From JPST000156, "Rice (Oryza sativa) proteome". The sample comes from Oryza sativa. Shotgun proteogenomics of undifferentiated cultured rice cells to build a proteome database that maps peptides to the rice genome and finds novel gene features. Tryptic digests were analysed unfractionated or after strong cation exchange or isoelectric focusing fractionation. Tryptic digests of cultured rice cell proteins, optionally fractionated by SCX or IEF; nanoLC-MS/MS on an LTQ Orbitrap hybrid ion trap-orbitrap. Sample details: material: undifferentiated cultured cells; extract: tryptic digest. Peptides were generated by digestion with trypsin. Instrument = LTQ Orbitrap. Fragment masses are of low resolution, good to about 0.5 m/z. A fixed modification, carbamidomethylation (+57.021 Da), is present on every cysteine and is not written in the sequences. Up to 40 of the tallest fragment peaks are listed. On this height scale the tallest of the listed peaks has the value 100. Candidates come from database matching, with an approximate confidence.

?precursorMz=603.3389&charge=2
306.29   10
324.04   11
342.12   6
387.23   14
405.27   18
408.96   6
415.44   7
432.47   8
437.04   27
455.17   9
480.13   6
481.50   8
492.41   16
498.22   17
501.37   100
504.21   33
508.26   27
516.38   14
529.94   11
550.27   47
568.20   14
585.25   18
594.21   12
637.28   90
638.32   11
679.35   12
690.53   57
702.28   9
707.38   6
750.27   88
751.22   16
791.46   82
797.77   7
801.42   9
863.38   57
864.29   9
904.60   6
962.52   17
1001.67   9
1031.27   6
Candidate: FGPITSVVVMR
Confidence: almost certain
Other candidates: none
Modified residues: none
Formula: C55H92N14O14S
Precursor mass error: -0.5 ppm
Share of listed intensity explained: 46%
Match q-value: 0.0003
Order not shown by the fragments: S6-V7, M10-R11
Peak identities: y9 2+ 501.37 | y7 791.46 | y6 690.53 | y4 504.21 | y3 405.27 | b6-H2O 585.25 | b5-H2O 498.22 | b5 516.38 | y3-H2O or a4 387.23 | precursor-H2O 2+ 594.21 | y10 2+ 529.94 | y2 306.29 | b7 702.28 | b8 801.42 | y9 1001.67 | b4 415.44 | y8 904.60